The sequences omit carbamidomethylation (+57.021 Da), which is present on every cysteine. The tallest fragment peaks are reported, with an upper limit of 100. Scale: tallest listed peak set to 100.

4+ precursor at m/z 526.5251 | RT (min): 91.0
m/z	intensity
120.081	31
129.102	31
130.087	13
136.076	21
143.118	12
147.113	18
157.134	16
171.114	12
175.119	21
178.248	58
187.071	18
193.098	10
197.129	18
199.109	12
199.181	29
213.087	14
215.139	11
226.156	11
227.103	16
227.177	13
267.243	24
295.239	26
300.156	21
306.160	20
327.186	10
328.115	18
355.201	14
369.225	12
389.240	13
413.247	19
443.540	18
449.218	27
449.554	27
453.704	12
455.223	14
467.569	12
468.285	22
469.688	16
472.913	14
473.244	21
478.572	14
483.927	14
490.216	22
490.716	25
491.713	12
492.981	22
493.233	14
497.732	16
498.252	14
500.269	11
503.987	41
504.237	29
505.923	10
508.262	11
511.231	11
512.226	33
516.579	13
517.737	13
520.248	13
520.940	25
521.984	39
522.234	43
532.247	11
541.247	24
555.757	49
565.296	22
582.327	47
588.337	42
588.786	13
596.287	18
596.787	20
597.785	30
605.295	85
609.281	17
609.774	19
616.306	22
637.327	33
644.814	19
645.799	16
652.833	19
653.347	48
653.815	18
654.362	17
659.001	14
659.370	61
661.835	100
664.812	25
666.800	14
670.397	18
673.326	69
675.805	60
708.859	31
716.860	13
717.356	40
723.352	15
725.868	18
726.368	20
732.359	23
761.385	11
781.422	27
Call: KPELNAQLVAENVAAQLEK with a calcium ion in place of two protons (+37.947 Da) (unlocalised) (90%)
Neutral mass: 2102.071 Da
Matched peaks: 147.113 -> y1 | 389.240 -> y3 | 588.337 -> y5 | 659.370 -> y6 | 555.757 -> y10²⁺ | 605.295 -> y11²⁺ | 661.835 -> y12²⁺ | 725.868 -> y13²⁺ | 761.385 -> y14²⁺ | 226.156 -> b2 | 355.201 -> b3 | 468.285 -> b4 | 582.327 -> b5 | 327.186 -> b6²⁺ | 781.422 -> b7 | 616.306 -> b11²⁺ | 673.326 -> b12²⁺ | 129.102 -> y1-H2O | 130.087 -> y1-NH3 | 500.269 -> y4-NH3 | 511.231 -> y9-H2O²⁺ | 596.287 -> y11-H2O²⁺ | 596.787 -> y11-NH3²⁺ | 652.833 -> y12-H2O²⁺ | 716.860 -> y13-H2O²⁺ | 717.356 -> y13-NH3²⁺ | 565.296 -> b5-NH3 | 664.812 -> b12-NH3²⁺ | 726.368 -> y13²⁺+i

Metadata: The specimen is from Moorella thermoacetica ATCC 39073. Sample conditions: strain: ATCC 39073. Digestion protease: trypsin. MS/MS on Orbitrap Fusion Lumos, fragmentation by HCD.